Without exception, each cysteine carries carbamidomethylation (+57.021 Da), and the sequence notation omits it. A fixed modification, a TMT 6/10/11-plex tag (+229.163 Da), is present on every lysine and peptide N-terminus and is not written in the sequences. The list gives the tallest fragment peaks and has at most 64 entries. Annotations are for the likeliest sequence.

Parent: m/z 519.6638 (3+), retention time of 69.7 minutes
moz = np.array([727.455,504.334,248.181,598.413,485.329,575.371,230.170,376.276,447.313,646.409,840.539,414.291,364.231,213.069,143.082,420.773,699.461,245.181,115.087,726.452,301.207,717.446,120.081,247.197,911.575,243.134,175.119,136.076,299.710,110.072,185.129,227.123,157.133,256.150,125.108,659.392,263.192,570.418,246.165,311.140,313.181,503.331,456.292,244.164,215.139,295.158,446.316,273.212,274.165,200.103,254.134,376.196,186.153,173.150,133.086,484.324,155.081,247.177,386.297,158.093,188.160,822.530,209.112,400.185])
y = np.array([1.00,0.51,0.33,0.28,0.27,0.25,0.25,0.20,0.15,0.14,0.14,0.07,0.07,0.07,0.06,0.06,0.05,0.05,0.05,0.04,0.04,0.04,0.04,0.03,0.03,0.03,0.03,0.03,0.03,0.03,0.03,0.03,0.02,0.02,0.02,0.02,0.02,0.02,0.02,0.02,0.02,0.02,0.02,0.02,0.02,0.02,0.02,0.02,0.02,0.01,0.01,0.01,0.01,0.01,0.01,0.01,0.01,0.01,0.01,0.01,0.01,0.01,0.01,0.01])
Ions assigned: 376.276 is y1 +K, 447.313 is y2 +A, 504.334 is y3 +G, 575.371 is y4 +A, 646.409 is y5 +A, 717.446 is y6 +A, 301.207 is b1 +A, 414.291 is b2 +I, 485.329 is b3 +A, 598.413 is b4 +L, 727.455 is b5 +E, 840.539 is b6 +L, 911.575 is b7 +A, 822.530 is b6-H2O, 273.212 is a1, 386.297 is a2, 570.418 is a4, 699.461 is a5, 115.087 is internal AA-CO, 143.082 is internal AA, 157.133 is internal IA-CO, 185.129 is internal IA, 200.103 is internal AAG, 215.139 is internal LE-CO, 243.134 is internal LE, 230.170 is tag ion
Likeliest peptide: AIALELAAAGAK - 99%
Molecular formula: C65[13C]8H127N15[15N]2O19 | Bond coverage: 11 of 11 | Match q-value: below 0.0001 | Protein's organism: Synechococcus elongatus | Residues whose order the peaks leave open: none

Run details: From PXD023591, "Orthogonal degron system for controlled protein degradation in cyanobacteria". Species of origin: Synechococcus elongatus PCC 7942 = FACHB-805. Recorded for this sample: strain: PCC 7942; method: TMT labelling, nanoLC-MS/MS Q Exactive HF-X, HCD DDA; mixed conditions: uninduced, 2 h induced, 4 h induced degron system (3 replicates each). Digestion protease: trypsin.